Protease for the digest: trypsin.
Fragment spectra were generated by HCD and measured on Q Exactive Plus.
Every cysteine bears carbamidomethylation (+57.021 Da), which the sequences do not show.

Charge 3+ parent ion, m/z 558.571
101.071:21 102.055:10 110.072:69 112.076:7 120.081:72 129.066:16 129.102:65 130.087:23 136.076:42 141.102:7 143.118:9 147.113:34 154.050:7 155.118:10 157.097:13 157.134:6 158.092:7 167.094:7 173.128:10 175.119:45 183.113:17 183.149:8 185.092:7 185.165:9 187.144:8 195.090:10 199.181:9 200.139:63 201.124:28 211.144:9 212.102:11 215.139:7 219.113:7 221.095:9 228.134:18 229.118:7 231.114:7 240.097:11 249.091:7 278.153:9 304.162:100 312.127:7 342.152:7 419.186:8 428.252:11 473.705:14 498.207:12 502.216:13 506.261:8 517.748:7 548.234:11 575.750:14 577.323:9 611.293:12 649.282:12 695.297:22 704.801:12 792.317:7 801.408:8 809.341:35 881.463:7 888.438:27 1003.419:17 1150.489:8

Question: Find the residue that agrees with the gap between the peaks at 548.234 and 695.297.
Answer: It works out to 147.063, which fits phenylalanine (F) (residue mass 147.068).

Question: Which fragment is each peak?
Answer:
175.12 → y1
304.16 → y2
419.19 → y3
548.23 → y4
695.30 → y5
809.34 → y6
473.71 → y7^2
1003.42 → y8
502.22 → y8^2
1150.49 → y9
575.75 → y9^2
649.28 → y10^2
249.09 → b2
158.09 → y1-NH3
792.32 → y6-NH3
704.80 → y11-NH3^2
185.09 → b2-CH4SO
221.10 → a2
101.07 → Imm-Q
102.06 → Imm-E
110.07 → Imm-H
120.08 → Imm-F

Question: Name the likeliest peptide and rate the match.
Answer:
- M(+15.99)TQFFGHNFEDER (near certain)

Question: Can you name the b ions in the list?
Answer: b2.

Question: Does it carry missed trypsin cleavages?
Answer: Zero.

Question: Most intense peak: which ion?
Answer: At m/z 304.162: y2, corresponding to the last 2 residues (ER), charge 1+.